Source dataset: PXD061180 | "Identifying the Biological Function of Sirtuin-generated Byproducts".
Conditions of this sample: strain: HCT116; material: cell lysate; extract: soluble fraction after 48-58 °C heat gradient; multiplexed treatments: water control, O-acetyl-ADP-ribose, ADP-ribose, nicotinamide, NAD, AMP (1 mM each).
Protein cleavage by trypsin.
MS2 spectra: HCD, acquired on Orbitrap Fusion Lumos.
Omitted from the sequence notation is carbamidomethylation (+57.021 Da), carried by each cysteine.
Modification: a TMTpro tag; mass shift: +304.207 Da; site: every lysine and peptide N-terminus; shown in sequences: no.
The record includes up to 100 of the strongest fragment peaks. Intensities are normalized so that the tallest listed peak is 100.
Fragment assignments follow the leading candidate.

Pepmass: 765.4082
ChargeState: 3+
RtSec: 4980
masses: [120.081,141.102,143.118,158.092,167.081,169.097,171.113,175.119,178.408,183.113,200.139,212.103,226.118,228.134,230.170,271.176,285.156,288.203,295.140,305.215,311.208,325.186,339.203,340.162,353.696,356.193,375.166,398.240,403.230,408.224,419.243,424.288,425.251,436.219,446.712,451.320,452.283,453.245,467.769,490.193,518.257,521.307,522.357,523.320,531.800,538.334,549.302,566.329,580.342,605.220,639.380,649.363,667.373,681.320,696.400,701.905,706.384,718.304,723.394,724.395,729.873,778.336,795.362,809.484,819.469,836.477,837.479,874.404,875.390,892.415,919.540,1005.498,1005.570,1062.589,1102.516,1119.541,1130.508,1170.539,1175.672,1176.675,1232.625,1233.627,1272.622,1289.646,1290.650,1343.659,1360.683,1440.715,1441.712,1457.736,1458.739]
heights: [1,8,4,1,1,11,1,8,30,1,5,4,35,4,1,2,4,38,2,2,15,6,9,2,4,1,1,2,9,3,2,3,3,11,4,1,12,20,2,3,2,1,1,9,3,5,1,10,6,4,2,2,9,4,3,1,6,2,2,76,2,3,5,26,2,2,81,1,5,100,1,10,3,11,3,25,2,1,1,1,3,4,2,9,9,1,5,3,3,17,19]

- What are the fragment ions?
  120.081 immonium F
141.102 internal-PA-CO
143.118 internal-GI-CO
158.092 y1-NH3
169.097 internal-PA
171.113 internal-GI
175.119 y1
200.139 internal-IN-CO
212.103 internal-PN
226.118 internal-PAG
228.134 internal-IN
271.176 y2-NH3
285.156 internal-GIN
288.203 y2
305.215 intact tag
325.186 internal-NIP
339.203 internal-GIPA
356.193 internal-AGIN
375.166 internal-PNY
398.240 internal-GINI
403.230 y3
424.288 a1
446.712 y7++
452.283 b1
453.245 internal-PAGIN
490.193 internal-PNYD
518.257 y4
523.320 b2
566.329 internal-PAGINI
580.342 b3
605.220 internal-PNYDD
639.380 a4
649.363 b4-H2O
667.373 b4
681.320 y5
696.400 a5
706.384 b5-H2O
718.304 internal-PNYDDL
724.395 b5
778.336 y6-NH3
795.362 y6
809.484 a6
819.469 b6-H2O
837.479 b6
874.404 y7-H2O
875.390 y7-NH3
892.415 y7
1005.498 y8
1005.570 b8
1062.589 b9
1102.516 y9-NH3
1119.541 y9
1175.672 b10
1176.675 b10 M+1
1232.625 y10
1233.627 y10 M+1
1272.622 y11-NH3
1289.646 y11
1290.650 y11 M+1
1343.659 y12-NH3
1360.683 y12
1440.715 y13-NH3
1441.712 y13-NH3 M+1
1457.736 y13
1458.739 y13 M+1

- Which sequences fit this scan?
  FAGSGIPAGINIPNYDDLR
Probability correct: 99%

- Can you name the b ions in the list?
  b1, b2, b3, b4, b5, b6, b8, b9 and b10.

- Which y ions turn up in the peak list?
  y1, y2, y3, y4, y5, y6, y7, y8, y9, y10, y11, y12 and y13.

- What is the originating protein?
  Dipeptidyl peptidase 3 (DPP3, Q9NY33), residues 381 to 399.